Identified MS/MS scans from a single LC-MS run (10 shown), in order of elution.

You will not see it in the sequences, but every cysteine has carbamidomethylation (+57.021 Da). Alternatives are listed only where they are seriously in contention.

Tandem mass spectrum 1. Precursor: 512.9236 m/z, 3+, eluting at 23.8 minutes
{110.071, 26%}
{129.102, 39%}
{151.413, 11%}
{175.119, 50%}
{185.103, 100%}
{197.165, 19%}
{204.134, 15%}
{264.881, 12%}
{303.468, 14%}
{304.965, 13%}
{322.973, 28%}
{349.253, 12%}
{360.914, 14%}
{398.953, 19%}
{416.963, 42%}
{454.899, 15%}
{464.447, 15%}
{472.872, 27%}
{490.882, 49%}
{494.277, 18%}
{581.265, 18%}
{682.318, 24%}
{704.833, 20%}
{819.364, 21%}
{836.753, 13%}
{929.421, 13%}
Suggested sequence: KINSFQHTEYNR, 0.90
Assigned peaks: immonium H at 110.07, y1 at 175.12, y4 at 581.27, y5 at 682.32, y11^2 at 704.83, y6 at 819.36, y7-18 at 929.42

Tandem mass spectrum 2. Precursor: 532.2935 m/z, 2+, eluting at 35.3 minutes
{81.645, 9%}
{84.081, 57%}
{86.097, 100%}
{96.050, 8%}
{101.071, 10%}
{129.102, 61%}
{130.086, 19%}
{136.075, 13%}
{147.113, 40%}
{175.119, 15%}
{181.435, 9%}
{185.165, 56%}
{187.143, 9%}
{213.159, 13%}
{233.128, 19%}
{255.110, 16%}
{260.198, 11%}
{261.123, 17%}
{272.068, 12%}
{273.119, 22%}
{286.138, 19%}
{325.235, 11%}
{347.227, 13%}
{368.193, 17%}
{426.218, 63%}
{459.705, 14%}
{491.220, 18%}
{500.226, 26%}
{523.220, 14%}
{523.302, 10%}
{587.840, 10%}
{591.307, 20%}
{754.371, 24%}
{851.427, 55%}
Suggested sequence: IVPYNTQTK, 0.99
Assigned peaks: immonium K-17 at 84.08, immonium L/I at 86.10, immonium Q at 101.07, y1-18 at 129.10, y1-17 at 130.09, immonium Y at 136.08, y1 at 147.11, a2 at 185.17, b2 at 213.16, PY-28 internal at 233.13, PY internal at 261.12, y7^2 at 426.22, y5 at 591.31, y6 at 754.37, y7 at 851.43

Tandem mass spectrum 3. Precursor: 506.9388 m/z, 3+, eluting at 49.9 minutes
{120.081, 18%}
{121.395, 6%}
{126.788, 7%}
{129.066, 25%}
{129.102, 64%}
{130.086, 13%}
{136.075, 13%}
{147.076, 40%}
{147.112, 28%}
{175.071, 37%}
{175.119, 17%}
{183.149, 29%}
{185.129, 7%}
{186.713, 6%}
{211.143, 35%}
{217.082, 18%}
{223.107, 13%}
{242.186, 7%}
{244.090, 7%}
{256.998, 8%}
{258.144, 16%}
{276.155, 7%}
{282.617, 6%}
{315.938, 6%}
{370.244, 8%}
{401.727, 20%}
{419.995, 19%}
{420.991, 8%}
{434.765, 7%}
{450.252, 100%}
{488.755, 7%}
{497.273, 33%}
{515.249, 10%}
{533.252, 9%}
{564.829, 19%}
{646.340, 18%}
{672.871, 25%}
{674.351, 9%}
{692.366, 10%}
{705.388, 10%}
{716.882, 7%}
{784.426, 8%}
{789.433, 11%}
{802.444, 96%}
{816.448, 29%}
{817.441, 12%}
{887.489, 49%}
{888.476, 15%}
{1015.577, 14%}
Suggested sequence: SSSELKAGLLQEEK, 0.99
Assigned peaks: y1-18 at 129.10, y1-17 at 130.09, a2 at 147.08, y1 at 147.11, b2 at 175.07, b3-18 at 244.09, y2-18 at 258.14, y2 at 276.16, LKAG internal at 370.24, y4-18 at 515.25, y4 at 533.25, y10^2 at 564.83, y5 at 646.34, y12^2 at 672.87, y7 at 816.45, y8 at 887.49, y9 at 1015.58

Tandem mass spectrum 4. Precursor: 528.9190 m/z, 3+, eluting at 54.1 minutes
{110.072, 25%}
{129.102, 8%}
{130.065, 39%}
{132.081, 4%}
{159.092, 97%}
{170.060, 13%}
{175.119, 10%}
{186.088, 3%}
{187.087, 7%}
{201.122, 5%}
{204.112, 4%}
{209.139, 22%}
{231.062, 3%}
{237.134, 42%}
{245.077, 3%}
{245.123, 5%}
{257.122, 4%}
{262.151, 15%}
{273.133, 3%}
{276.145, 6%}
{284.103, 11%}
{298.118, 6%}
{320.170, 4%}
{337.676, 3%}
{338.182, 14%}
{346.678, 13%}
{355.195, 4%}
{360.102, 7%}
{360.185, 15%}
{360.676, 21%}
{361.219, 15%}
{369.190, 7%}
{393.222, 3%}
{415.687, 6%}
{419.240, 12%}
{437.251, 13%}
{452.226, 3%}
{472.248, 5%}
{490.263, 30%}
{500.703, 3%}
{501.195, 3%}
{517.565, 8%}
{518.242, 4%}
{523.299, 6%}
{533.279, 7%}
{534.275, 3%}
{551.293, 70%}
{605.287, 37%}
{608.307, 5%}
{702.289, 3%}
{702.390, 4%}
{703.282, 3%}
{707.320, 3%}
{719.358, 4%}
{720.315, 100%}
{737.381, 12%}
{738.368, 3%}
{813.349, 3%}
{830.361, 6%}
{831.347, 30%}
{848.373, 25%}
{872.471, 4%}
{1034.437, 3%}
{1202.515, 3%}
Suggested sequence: HVTVNWQDDEVSR, 0.99
Assigned peaks: immonium H at 110.07, immonium W at 159.09, y1 at 175.12, VT internal at 201.12, a2 at 209.14, DD internal at 231.06, b2 at 237.13, DE internal at 245.08, y2-17 at 245.12, y2 at 262.15, b3-18 at 320.17, b3 at 338.18, DDE internal at 360.10, b6-18^2 at 360.19, b6-17^2 at 360.68, y3 at 361.22, b6^2 at 369.19, y7-18^2 at 415.69, b4-18 at 419.24, b4 at 437.25, y4-18 at 472.25, y4 at 490.26, a5 at 523.30, b5-18 at 533.28, b5 at 551.29, y5 at 605.29, y6-17 at 703.28, b6-18 at 719.36, y6 at 720.32, y7-18 at 830.36, y7-17 at 831.35, y7 at 848.37

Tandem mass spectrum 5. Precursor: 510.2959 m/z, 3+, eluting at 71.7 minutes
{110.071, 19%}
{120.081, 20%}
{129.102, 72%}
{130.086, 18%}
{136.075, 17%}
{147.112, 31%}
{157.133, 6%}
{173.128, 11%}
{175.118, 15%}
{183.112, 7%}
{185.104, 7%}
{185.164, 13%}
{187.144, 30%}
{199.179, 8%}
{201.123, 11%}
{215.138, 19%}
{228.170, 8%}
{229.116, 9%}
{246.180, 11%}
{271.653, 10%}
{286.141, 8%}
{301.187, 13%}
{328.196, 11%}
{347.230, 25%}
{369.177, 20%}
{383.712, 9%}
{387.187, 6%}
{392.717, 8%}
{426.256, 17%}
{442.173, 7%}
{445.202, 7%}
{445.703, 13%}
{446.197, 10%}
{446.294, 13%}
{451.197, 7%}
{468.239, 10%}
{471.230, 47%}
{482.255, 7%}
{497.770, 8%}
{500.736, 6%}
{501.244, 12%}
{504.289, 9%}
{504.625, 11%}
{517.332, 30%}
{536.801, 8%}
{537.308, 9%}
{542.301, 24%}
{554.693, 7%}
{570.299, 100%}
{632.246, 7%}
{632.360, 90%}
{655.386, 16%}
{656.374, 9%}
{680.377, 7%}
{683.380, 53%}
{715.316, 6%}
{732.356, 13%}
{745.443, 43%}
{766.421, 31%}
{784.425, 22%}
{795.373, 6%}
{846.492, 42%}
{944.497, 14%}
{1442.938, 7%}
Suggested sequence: QRGEVLTLDAVTVK, 0.99
Assigned peaks: y1-18 at 129.10, y1-17 at 130.09, y1 at 147.11, VT-28 internal at 173.13, VT-18 internal at 183.11, VT internal at 201.12, y4-17^2 at 215.14, y2-18 at 228.17, EV internal at 229.12, y2 at 246.18, GEV internal at 286.14, y3 at 347.23, b7-18^2 at 383.71, DAVT internal at 387.19, b7^2 at 392.72, y4 at 446.29, b4 at 471.23, b9-18^2 at 497.77, precursor-18^3 at 504.29, precursor-18^3 M+1 at 504.63, y5 at 517.33, a5 at 542.30, b5 at 570.30, y6 at 632.36, a6 at 655.39, b6 at 683.38, y7 at 745.44, b7-18 at 766.42, b7 at 784.43, y8 at 846.49

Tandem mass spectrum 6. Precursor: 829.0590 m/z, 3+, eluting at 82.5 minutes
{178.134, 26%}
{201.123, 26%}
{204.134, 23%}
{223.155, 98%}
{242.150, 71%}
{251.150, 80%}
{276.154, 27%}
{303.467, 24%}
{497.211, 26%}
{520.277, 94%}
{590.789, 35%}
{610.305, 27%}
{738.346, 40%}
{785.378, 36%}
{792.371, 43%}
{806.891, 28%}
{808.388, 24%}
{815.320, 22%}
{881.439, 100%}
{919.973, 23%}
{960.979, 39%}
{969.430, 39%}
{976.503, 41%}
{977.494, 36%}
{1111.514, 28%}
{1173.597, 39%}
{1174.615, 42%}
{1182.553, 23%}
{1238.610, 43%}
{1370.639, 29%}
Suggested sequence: HIMDIQKTDEYTEPYTPFEK, 0.90
Assigned peaks: a2 at 223.16, IQ internal at 242.15, b2 at 251.15, y2 at 276.15, b4 at 497.21, y4 at 520.28, b5 at 610.31, b6 at 738.35, y7 at 881.44, y9 at 1111.51

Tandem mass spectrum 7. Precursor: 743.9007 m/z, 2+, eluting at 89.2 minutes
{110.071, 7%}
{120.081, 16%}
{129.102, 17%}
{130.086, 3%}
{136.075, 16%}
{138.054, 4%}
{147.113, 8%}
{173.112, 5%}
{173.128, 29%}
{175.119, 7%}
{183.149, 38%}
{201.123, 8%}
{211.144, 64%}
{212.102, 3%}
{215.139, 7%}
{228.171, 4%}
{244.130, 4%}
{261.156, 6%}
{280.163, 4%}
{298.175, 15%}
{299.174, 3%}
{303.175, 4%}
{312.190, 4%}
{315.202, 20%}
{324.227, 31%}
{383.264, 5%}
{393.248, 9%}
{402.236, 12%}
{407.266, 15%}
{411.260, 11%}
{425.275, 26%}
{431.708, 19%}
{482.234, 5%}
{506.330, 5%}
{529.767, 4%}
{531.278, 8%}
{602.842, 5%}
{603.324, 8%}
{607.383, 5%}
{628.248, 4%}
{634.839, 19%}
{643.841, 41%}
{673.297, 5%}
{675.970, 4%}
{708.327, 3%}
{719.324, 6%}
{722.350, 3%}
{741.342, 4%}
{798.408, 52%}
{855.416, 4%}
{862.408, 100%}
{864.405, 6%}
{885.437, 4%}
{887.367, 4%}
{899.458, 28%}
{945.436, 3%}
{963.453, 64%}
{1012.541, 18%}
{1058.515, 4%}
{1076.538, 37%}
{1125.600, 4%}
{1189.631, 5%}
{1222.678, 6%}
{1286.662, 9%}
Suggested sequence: SLPLLTPM(+15.99)SEVAGR, 0.99
Assigned peaks: a2 at 173.13, y1 at 175.12, LP-28 internal at 183.15, b2 at 201.12, LP internal at 211.14, LT internal at 215.14, b3-18 at 280.16, b3 at 298.18, y3 at 303.18, LTP internal at 312.19, LPL internal at 324.23, a4 at 383.26, b4-18 at 393.25, b4 at 411.26, PLLT internal at 425.28, y8^2 at 431.71, y9^2 at 482.23, b5-18 at 506.33, y10-18^2 at 529.77, b6-18 at 607.38, y12-18^2 at 634.84, y12^2 at 643.84, y8-64 at 798.41, y8 at 862.41, y9-64 at 899.46, y9-18 at 945.44, y9 at 963.45, y10-64 at 1012.54, y10 at 1076.54, y11 at 1189.63, y12-64 at 1222.68, y12 at 1286.66

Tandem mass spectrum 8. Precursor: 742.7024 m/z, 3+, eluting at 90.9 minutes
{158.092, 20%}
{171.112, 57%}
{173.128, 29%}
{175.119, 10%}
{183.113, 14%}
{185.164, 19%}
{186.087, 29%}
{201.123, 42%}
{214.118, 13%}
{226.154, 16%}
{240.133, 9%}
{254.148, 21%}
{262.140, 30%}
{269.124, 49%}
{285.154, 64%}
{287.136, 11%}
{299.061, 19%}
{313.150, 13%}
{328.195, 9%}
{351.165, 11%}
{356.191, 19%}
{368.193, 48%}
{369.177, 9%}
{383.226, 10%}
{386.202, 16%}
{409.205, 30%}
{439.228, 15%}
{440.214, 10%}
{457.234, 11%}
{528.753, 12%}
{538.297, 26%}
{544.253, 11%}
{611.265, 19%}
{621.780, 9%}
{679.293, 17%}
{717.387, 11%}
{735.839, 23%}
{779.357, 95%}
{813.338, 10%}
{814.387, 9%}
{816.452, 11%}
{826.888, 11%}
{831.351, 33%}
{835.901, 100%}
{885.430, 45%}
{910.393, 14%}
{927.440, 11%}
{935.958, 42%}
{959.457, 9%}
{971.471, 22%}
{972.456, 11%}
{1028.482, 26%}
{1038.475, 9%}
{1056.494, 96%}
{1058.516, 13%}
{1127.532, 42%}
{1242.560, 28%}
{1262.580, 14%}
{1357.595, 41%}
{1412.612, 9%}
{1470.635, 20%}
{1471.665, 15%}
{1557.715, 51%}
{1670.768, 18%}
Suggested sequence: AVNATVISLDDAPKGYSDFDK, 0.99
Assigned peaks: NA-28 internal at 158.09, b2 at 171.11, TV-28 internal at 173.13, TV-18 internal at 183.11, NA internal at 186.09, TV internal at 201.12, VN internal at 214.12, PK internal at 226.15, y2 at 262.14, NAT-18 internal at 269.12, b3 at 285.15, NAT internal at 287.14, a4 at 328.20, b4 at 356.19, VNAT internal at 386.20, y3 at 409.21, b5-18 at 439.23, b5-17 at 440.21, b5 at 457.23, y9^2 at 528.75, b6-18 at 538.30, y5 at 611.27, y11^2 at 621.78, y12^2 at 679.29, y13^2 at 735.84, y14^2 at 779.36, y7-18 at 813.34, y15-18^2 at 826.89, y7 at 831.35, y15^2 at 835.90, y16^2 at 885.43, y17-17^2 at 927.44, y17^2 at 935.96, y8 at 959.46, y18^2 at 971.47, y19^2 at 1028.48, y9-18 at 1038.48, y9 at 1056.49, y10 at 1127.53, y11 at 1242.56, y12 at 1357.60, y14 at 1557.72, y15 at 1670.77

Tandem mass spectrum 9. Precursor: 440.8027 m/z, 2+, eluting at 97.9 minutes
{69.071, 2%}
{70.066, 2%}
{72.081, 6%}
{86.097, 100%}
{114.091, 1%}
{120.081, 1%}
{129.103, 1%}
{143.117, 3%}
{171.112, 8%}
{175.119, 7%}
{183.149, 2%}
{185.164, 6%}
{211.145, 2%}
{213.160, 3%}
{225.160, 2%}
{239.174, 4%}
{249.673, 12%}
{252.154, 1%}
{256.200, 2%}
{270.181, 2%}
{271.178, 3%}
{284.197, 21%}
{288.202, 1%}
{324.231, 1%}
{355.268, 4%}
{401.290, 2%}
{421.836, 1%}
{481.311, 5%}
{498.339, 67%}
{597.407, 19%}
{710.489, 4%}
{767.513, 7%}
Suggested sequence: LGIVPILR, 0.99
Assigned peaks: immonium P at 70.07, immonium V at 72.08, immonium L/I at 86.10, a2 at 143.12, b2 at 171.11, y1 at 175.12, PI-28 internal at 183.15, IV-28 internal at 185.16, PI internal at 211.15, IV internal at 213.16, y4^2 at 249.67, a3 at 256.20, GIV internal at 270.18, y2-17 at 271.18, b3 at 284.20, y2 at 288.20, y3 at 401.29, y4-17 at 481.31, y4 at 498.34, y5 at 597.41, y6 at 710.49, y7 at 767.51

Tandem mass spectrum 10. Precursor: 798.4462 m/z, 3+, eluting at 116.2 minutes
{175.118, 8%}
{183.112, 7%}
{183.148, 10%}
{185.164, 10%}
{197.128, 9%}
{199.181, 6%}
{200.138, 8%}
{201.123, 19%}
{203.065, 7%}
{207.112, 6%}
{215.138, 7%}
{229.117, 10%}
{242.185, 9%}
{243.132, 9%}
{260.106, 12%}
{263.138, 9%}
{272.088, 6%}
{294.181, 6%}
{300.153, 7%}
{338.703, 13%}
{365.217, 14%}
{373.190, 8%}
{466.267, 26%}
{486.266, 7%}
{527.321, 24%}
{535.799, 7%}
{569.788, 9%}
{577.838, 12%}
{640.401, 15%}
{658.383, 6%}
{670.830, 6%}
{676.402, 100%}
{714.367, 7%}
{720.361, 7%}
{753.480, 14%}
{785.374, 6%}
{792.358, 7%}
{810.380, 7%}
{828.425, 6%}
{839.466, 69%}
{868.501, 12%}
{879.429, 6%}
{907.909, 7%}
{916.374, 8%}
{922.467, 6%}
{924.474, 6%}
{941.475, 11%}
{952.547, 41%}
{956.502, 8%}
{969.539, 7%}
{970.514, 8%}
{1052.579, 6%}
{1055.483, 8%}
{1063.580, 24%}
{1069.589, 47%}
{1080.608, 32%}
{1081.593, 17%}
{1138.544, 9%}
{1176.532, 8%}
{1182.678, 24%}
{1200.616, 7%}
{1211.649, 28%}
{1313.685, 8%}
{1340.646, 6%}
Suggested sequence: LKVGELIDSNIMQLYPITFAK, 0.99
Assigned peaks: y3^2 at 183.11, IT-18 internal at 197.13, y2-18 at 200.14, y2-17 at 201.12, DS internal at 203.07, IT internal at 215.14, ID internal at 229.12, b2 at 242.19, EL internal at 243.13, MQ internal at 260.11, GEL internal at 300.15, y6^2 at 338.70, y3 at 365.22, IMQ internal at 373.19, y4 at 466.27, b5 at 527.32, b6 at 640.40, y6-18 at 658.38, y6 at 676.40, b7 at 753.48, y7 at 839.47, b8 at 868.50, y8 at 952.55, y9-17 at 1063.58, b10 at 1069.59, y9 at 1080.61, b11 at 1182.68, y10 at 1211.65

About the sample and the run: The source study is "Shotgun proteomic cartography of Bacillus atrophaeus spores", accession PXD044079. Source organism: Bacillus atrophaeus ATCC 9372. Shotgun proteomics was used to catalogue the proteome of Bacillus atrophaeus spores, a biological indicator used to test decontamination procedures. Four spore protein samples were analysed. Sample details: strain: ATCC 9372; material: spores; extract: SDS-PAGE single band, trypsin digest. Digestion protease: trypsin. Recorded on Q Exactive HF.